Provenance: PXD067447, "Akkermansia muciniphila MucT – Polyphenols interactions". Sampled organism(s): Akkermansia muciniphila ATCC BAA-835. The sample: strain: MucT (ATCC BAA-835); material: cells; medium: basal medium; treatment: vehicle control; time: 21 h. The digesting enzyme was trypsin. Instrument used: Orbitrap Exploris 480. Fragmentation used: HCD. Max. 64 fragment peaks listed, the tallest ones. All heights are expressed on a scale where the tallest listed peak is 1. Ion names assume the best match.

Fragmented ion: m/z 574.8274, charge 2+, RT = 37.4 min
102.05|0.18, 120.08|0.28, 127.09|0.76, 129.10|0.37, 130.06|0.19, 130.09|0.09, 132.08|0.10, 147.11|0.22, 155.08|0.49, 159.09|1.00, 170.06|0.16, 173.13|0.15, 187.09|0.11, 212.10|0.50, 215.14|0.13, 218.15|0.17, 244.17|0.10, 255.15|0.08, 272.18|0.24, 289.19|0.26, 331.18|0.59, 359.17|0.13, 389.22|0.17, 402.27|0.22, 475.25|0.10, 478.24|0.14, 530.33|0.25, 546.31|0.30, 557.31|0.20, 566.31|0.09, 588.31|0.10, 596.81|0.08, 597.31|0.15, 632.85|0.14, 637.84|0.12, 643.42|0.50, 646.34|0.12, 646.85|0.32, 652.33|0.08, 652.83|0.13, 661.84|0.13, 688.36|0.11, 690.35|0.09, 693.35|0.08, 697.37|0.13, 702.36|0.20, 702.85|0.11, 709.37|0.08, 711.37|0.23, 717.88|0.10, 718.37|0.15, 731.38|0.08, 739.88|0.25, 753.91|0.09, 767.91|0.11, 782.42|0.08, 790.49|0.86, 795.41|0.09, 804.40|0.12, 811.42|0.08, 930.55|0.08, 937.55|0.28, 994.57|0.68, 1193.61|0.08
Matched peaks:
147.11  y1+
218.15  y2+
289.19  y3+
402.27  y4+
530.33  y5+
643.42  y6+
790.49  y7+
937.55  y8+
994.57  y9+
546.31  y10++
155.08  b2+
212.10  b3+
359.17  b4+
129.10  y1-H2O+
130.09  y1-NH3+
127.09  a2+
331.18  a4+
566.31  precursor-NH3++
389.22  int FLQ
120.08  F immonium
First choice: GPGFFLQIAAK
ID confidence: 0.99
PTMs: none
Share of listed intensity explained: 52%
Bonds covered: 10 of 10
Species: Akkermansia muciniphila
Residues whose order the peaks leave open: none